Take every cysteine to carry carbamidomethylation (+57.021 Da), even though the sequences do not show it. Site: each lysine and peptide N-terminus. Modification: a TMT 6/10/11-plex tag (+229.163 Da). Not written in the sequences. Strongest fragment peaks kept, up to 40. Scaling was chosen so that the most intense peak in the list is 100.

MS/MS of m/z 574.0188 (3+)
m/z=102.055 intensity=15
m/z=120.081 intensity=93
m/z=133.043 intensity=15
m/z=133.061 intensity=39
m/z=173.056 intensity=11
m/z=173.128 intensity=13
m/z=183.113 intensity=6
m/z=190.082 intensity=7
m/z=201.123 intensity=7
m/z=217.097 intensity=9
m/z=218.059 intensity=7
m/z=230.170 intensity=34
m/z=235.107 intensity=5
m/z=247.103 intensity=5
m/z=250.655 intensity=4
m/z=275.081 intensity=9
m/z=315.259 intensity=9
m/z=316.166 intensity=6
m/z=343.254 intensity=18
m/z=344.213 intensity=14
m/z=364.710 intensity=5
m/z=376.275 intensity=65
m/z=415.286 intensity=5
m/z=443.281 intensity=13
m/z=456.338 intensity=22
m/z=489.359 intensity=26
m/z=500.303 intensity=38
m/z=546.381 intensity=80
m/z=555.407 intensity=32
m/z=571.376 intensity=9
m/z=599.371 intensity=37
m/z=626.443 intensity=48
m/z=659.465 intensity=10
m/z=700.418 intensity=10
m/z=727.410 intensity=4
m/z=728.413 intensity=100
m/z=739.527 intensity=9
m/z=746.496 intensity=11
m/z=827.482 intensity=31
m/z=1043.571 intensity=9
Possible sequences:
1. NVGVEVFSLGIK [very strong, 99%]
Mods: only the fixed ones; Calculated monoisotopic mass: 1719.0337 Da; Precursor mass error: +0.5 ppm; Matched intensity: 72%; From protein: Collagen alpha-1(XII) chain (COL12A1, Q99715); Taxon: Homo sapiens; Precursor neutral mass: 1719.035 Da; Stretches of unproven order: none
Annotated peaks: 376.275 -> y1, 489.359 -> y2, 546.381 -> y3, 659.465 -> y4, 746.496 -> y5, 344.213 -> b1, 443.281 -> b2, 500.303 -> b3, 599.371 -> b4, 728.413 -> b5, 827.482 -> b6, 1043.571 -> b8-H2O, 415.286 -> a2, 571.376 -> a4, 700.418 -> a5, 173.128 -> internal SL-CO, 183.113 -> internal SL-H2O, 201.123 -> internal SL, 217.097 -> internal FS-H2O, 235.107 -> internal FS, 102.055 -> Imm-E, 120.081 -> Imm-F, 230.170 -> intact tag

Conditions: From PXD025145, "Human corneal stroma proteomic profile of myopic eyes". The material is from Homo sapiens. Sample conditions: run type: fraction series; material: corneal stroma tissue (surgical lenticule); clinical group: myopia; tmt channels: low myopia (3 pools) and high myopia (3 pools); fraction: fraction 14. Protein digestion was performed with trypsin. Instrument and fragmentation method: Q Exactive, HCD.